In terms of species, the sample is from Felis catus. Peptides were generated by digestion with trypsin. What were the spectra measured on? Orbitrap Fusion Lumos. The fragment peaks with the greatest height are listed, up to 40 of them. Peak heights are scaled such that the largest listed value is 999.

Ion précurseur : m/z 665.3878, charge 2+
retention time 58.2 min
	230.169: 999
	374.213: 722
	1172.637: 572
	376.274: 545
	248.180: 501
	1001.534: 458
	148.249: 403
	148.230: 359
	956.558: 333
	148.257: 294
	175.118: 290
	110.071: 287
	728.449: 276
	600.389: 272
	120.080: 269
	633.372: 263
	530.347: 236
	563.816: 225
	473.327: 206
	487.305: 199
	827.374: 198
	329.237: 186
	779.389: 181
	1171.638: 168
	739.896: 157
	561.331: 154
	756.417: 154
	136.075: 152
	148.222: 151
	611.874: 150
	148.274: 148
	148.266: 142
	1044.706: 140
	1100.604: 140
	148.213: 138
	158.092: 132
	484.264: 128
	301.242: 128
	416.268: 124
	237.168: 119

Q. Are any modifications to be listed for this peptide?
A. Yes, a TMT 6/10/11-plex tag on the N-terminus.

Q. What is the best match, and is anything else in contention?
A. [+229.1629]-VSAIQIDGAAR, probability 99%

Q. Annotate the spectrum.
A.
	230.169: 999 intact tag
	374.213: 722 y4
	1172.637: 572 unassigned
	376.274: 545 unassigned
	248.180: 501 unassigned
	1001.534: 458 y10
	148.249: 403 unassigned
	148.230: 359 unassigned
	956.558: 333 b7
	148.257: 294 unassigned
	175.118: 290 y1
	110.071: 287 unassigned
	728.449: 276 b5
	600.389: 272 b4
	120.080: 269 unassigned
	633.372: 263 unassigned
	530.347: 236 unassigned
	563.816: 225 unassigned
	473.327: 206 unassigned
	487.305: 199 b3
	827.374: 198 unassigned
	329.237: 186 b1
	779.389: 181 unassigned
	1171.638: 168 unassigned
	739.896: 157 unassigned
	561.331: 154 unassigned
	756.417: 154 unassigned
	136.075: 152 unassigned
	148.222: 151 unassigned
	611.874: 150 unassigned
	148.274: 148 unassigned
	148.266: 142 unassigned
	1044.706: 140 unassigned
	1100.604: 140 unassigned
	148.213: 138 unassigned
	158.092: 132 y1-NH3
	484.264: 128 unassigned
	301.242: 128 a1
	416.268: 124 b2
	237.168: 119 unassigned